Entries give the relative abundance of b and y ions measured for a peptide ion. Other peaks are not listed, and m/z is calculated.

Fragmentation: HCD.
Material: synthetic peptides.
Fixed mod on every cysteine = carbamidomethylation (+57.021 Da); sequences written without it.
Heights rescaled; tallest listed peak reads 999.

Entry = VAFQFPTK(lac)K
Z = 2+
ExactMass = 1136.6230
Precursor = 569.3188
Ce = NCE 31
M/Z | I(rel) | Annotation
147.113 | 213 | y1
171.113 | 530 | b2
273.168 | 315 | y4++
318.181 | 109 | b3
346.703 | 25 | y5++
347.229 | 246 | y2
410.732 | 21 | y6++
446.240 | 57 | b4
448.277 | 62 | y3
545.329 | 999 | y4
593.308 | 40 | b5
692.398 | 796 | y5
820.456 | 182 | y6
967.525 | 272 | y7
1038.562 | 128 | y8
END

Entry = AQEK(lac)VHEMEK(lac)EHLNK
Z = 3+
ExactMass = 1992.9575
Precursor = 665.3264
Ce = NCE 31
M/Z | I(rel) | Annotation
147.113 | 710 | y1
200.103 | 999 | b2
261.156 | 339 | y2
265.134 | 7 | b4++
329.146 | 188 | b3
374.240 | 63 | y3
383.198 | 81 | b6++
420.732 | 18 | y6++
511.299 | 249 | y4
529.262 | 81 | b4
577.761 | 60 | b9++
640.341 | 40 | y5
677.819 | 84 | b10++
683.825 | 267 | y10++
733.359 | 151 | y11++
833.417 | 120 | y12++
840.457 | 112 | y6
894.432 | 8 | b7
897.938 | 335 | y13++
1025.472 | 47 | b8
1100.541 | 124 | y8
1154.515 | 143 | b9
1229.583 | 65 | y9
1366.642 | 14 | y10
END

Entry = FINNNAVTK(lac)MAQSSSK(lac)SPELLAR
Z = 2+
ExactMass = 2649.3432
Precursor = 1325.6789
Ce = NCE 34
M/Z | I(rel) | Annotation
175.119 | 957 | y1
246.156 | 441 | y2
261.160 | 283 | b2
359.240 | 280 | y3
472.324 | 455 | y4
674.326 | 199 | b6
698.420 | 999 | y6
785.452 | 982 | y7
1072.600 | 265 | y9
1159.632 | 457 | y10
1246.664 | 892 | y11
1374.722 | 453 | y12
1445.759 | 764 | y13
1576.800 | 660 | y14
1877.964 | 332 | y16
END

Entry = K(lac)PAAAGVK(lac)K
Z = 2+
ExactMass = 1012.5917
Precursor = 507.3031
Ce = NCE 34
M/Z | I(rel) | Annotation
147.113 | 347 | y1
298.176 | 332 | b2
347.229 | 548 | y2
369.213 | 350 | b3
407.245 | 450 | y8++
440.250 | 100 | b4
446.297 | 67 | y3
503.319 | 141 | y4
511.287 | 50 | b5
568.309 | 44 | b6
574.356 | 180 | y5
645.393 | 478 | y6
667.377 | 200 | b7
716.430 | 628 | y7
813.483 | 999 | y8
867.493 | 36 | b8
END

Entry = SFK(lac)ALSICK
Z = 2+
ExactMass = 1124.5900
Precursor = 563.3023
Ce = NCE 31
M/Z | I(rel) | Annotation
147.113 | 999 | y1
235.108 | 422 | b2
307.143 | 89 | y2
310.176 | 37 | b5++
346.194 | 27 | y6++
435.224 | 526 | b3
506.261 | 145 | b4
619.345 | 143 | b5
819.461 | 60 | b7
END

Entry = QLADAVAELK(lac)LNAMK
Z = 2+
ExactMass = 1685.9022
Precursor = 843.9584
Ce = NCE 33
M/Z | I(rel) | Annotation
147.113 | 46 | y1
242.150 | 222 | b2
313.187 | 110 | b3
349.190 | 125 | y3
428.214 | 999 | b4
499.251 | 933 | b5
598.320 | 328 | b6
END

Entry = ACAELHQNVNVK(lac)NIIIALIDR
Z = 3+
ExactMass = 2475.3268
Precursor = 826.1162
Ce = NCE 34
M/Z | I(rel) | Annotation
175.119 | 755 | y1
290.146 | 78 | y2
403.230 | 138 | y3
516.314 | 143 | y4
587.351 | 405 | y5
700.435 | 608 | y6
775.873 | 166 | b13++
813.519 | 999 | y7
926.603 | 252 | y8
1023.468 | 110 | b9
1040.646 | 698 | y9
1240.762 | 264 | y10
END

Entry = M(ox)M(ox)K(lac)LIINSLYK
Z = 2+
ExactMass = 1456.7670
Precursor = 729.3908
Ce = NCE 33
M/Z | I(rel) | Annotation
147.113 | 689 | y1
295.078 | 327 | b2
310.176 | 588 | y2
495.194 | 375 | b3
608.278 | 501 | b4
624.335 | 397 | y5
721.362 | 181 | b5
737.419 | 878 | y6
850.503 | 612 | y7
963.587 | 999 | y8
1148.605 | 205 | b9
1163.703 | 459 | y9
END

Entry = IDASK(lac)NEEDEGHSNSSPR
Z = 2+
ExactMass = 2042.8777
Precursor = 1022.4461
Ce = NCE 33
M/Z | I(rel) | Annotation
175.119 | 318 | y1
229.118 | 332 | b2
272.172 | 302 | y2
300.155 | 110 | b3
359.204 | 175 | y3
446.236 | 754 | y4
647.311 | 163 | y6
784.370 | 80 | y7
841.391 | 163 | y8
959.432 | 999 | b8
1085.461 | 84 | y10
1214.503 | 112 | y11
1343.546 | 130 | y12
1397.582 | 77 | b12
END